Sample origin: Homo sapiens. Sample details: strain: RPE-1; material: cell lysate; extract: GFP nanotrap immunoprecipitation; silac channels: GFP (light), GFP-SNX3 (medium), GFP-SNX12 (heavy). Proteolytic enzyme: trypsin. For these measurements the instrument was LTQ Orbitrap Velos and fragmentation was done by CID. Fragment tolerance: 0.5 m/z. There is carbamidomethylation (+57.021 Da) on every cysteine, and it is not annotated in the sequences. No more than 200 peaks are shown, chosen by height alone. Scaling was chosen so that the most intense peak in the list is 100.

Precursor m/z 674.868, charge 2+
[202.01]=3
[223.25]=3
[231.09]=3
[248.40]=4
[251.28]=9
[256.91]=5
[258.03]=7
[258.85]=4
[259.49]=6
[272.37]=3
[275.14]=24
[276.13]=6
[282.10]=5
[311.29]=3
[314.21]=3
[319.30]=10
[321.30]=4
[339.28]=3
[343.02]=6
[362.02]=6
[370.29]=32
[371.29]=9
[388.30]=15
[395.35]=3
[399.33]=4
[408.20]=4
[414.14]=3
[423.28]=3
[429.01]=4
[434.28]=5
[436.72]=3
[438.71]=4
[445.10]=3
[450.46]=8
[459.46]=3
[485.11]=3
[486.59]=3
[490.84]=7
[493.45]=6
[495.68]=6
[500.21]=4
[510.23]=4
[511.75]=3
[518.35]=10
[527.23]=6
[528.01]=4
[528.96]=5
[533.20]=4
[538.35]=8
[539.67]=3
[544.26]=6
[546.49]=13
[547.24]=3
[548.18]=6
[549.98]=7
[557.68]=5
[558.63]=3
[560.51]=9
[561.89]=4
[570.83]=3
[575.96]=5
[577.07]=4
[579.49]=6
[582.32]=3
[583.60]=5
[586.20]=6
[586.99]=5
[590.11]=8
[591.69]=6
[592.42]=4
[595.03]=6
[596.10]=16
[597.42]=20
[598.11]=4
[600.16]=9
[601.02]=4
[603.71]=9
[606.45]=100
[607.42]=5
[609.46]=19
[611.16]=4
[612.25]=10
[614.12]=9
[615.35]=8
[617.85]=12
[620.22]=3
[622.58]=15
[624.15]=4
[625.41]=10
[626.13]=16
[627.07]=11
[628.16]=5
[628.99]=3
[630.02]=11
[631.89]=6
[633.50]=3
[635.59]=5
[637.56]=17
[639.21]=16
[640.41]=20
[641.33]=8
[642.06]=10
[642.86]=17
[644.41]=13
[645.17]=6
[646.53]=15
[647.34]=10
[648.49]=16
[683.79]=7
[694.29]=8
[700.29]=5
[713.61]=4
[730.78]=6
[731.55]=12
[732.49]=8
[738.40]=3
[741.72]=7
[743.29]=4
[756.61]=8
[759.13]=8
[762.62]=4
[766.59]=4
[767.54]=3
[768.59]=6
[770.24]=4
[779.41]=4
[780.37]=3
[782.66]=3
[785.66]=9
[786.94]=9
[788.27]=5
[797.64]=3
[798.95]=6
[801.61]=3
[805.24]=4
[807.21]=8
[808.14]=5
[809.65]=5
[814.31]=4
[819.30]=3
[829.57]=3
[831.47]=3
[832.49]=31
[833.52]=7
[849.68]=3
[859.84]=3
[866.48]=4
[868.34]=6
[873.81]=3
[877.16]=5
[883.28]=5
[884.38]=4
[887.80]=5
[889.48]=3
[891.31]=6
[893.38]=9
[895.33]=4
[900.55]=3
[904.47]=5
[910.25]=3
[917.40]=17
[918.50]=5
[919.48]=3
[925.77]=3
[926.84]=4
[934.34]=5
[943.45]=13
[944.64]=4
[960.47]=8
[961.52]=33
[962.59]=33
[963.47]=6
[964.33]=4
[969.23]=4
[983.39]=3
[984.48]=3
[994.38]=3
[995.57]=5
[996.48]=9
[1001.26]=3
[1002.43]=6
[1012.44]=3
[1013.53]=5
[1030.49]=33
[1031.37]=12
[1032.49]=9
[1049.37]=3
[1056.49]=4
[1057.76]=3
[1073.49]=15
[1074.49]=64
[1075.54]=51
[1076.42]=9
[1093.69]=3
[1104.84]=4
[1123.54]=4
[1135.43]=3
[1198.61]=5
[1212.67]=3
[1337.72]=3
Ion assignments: 275.14 b2 | 319.30 y3 | 370.29 b3-H2O | 371.29 b3-H2O isotope | 388.30 b3 | 560.51 y5 | 606.45 y12(2+) | 731.55 y8 | 832.49 y9 | 833.52 y9 isotope | 917.40 b9 | 918.50 b9 isotope | 961.52 y10 | 1030.49 b10 | 1031.37 b10 isotope | 1074.49 y11 | 1075.54 y11 isotope | 1198.61 b12
Sequence: HHIETGGGQLPAK(+4.03) [very strong]
PTMs: a SILAC label on K13
Elemental formula: C58H89[2H]4N19O18
Monoisotopic mass: 1347.7197 Da
Explained intensity: 30%
Bonds covered: 9 of 12
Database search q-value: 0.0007
Taxon: Homo sapiens
Neutral mass: 1347.721 Da
Order not fixed by the main ion series: P11-A12